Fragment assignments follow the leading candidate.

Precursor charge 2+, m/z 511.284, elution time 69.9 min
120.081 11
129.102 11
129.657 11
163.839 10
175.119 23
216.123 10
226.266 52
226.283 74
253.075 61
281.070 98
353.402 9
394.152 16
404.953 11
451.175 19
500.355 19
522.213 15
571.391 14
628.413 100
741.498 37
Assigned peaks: y1 at 175.119; y4 at 500.355; y5 at 571.391; y6 at 628.413; y7 at 741.498; b2 at 281.070; b3 at 394.152; b4 at 451.175; b5 at 522.213; a2 at 253.075
Assignment: C(+39.99)HLGAIIVR (75%)

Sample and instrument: Species listed for the study: Synechocystis sp. PCC 6803 and Chlamydomonas reinhardtii. Conditions of this sample: extract: co-immunoprecipitation eluate, in-gel trypsin digest. Cleavage enzyme: trypsin. Fragmentation was done with HCD.